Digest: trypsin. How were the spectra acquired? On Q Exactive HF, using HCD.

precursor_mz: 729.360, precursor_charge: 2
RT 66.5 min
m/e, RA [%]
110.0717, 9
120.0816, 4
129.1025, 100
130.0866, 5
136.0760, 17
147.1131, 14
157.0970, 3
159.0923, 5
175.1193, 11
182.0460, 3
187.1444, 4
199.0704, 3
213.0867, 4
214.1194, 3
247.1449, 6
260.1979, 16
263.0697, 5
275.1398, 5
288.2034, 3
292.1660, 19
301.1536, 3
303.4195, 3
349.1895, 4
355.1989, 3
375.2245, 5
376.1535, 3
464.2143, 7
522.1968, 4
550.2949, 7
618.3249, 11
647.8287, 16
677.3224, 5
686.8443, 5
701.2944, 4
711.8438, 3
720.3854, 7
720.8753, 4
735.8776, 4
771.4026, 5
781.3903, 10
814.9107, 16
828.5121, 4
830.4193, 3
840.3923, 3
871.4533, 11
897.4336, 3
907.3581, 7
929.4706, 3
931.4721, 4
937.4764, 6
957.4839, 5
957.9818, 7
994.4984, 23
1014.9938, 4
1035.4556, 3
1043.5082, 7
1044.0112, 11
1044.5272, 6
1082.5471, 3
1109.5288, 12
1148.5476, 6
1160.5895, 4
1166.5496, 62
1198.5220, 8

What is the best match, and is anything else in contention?
YKGN(+0.98)GGVYGWDLK (99%)

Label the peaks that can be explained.
129.1025 = y(1)-H2O+ | 1166.5496 = y(11)+ | 994.4984 = y(9)+ | 292.1660 = b(2)+ | 136.0760 = imm. Y | 647.8287 = y(12)++ | 260.1979 = y(2)+ | 147.1131 = y(1)+ | 1109.5288 = y(10)+ | 618.3249 = y(5)+ | 781.3903 = y(6)+ | 1198.5220 = b(11)+ | 464.2143 = b(4)+ | 1148.5476 = y(11)-H2O+ | 937.4764 = y(8)+ | 275.1398 = b(2)-NH3+ | 677.3224 = b(7)+ | 375.2245 = y(3)+ | 130.0866 = y(1)-NH3+ | 159.0923 = imm. W | 522.1968 = int. YGWD | 349.1895 = b(3)+ | 214.1194 = int. GGV | 301.1536 = int. KGN(+0.98) | 157.0970 = int. GV | 840.3923 = b(8)+

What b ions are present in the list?
b2, b3, b4, b7, b8 and b11.